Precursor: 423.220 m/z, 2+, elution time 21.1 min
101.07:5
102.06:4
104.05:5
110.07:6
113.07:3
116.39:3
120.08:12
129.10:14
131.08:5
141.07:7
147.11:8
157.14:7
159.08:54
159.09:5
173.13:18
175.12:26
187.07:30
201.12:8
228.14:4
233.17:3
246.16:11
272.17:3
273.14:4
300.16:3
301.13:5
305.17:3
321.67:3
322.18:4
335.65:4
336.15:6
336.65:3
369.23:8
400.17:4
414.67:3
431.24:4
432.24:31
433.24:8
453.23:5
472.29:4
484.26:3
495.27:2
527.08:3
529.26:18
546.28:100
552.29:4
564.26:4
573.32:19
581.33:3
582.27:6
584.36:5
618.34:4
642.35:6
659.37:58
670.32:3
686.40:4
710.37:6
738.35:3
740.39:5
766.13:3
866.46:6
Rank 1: DALNWAR, probability 98%
Share of listed intensity explained: 60%
Protein match: Imidazole glycerol phosphate synthase subunit HisF (hisF, A0A8S0Y3U1)
Protein positions: 153-159
Species: Acididesulfobacillus acetoxydans
Precursor neutral mass: 844.425 Da
Annotated peaks: 159.08 a2, 159.09 imm(W), 175.12 y1, 187.07 b2, 228.14 int LN, 246.16 y2, 273.14 int NW-CO, 300.16 b3, 301.13 int NW, 321.67 y5-NH3^2+, 432.24 y3, 529.26 y4-NH3, 546.28 y4, 582.27 b5-H2O, 642.35 y5-NH3, 659.37 y5

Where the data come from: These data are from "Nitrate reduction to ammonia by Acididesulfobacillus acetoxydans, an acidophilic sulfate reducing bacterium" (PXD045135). The sample is from Acididesulfobacillus acetoxydans. The sample: strain: DSM 29876; material: cells; medium: anoxic basal medium with glycerol and yeast extract; time: mid-exponential phase; treatment: nitrate as electron acceptor (20 mM nitrate). Proteolysis: trypsin. Acquisition details: instrument Orbitrap Exploris 480, fragmentation HCD.